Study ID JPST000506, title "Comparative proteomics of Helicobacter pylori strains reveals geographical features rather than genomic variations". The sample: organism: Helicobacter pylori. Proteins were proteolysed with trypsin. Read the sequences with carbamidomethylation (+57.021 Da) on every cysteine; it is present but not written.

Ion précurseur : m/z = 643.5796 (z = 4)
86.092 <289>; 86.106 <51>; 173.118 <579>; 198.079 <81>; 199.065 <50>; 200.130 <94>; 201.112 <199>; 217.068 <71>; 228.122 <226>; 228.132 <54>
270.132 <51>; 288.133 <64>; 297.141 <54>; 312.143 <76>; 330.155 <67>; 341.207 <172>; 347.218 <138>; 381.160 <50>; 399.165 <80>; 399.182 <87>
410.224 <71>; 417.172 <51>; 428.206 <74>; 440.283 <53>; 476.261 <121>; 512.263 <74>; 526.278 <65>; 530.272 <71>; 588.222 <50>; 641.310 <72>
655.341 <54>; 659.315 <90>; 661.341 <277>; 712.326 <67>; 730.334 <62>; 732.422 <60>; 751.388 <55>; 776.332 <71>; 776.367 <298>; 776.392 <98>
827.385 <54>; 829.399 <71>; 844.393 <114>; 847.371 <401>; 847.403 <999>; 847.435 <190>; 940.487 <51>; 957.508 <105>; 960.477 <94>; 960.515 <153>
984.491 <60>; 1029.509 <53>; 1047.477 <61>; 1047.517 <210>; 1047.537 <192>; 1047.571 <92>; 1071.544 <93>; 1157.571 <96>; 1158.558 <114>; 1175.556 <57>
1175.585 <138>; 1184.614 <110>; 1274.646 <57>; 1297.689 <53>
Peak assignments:
- y4, 476.261
- y6, 661.341
- y7, 776.367
- y8, 847.403
- y9, 960.515
- y10, 1047.537
- y11, 1175.585
- y12, 1274.646
- b5, 530.272
- b6, 659.315
- b8, 844.393
- b10, 1071.544
- b11, 1184.614
- b12, 1297.689
- y8-H2O, 829.399
- y10-H2O, 1029.509
- y11-H2O, 1157.571
- y11-NH3, 1158.558
- b4-H2O, 399.182
- b5-H2O, 512.263
- b6-H2O, 641.310
- b8-NH3, 827.385
- internal NI, 228.132
- internal IEAN, 428.206
- internal NILV, 440.283
Likeliest peptide: SLSEIEANINILVQSIADNAESIK
Confidence: near certain, 99%
Modified residues: none
Molecular formula: C110H187N29O41
Theoretical neutral mass: 2570.3439 Da
Cleavages seen: 13 of 23
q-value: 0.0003
Precursor neutral mass: 2570.289 Da
Order taken from the database: S1-I5, A7-N8, I9-N10, N19-A20, E21-K24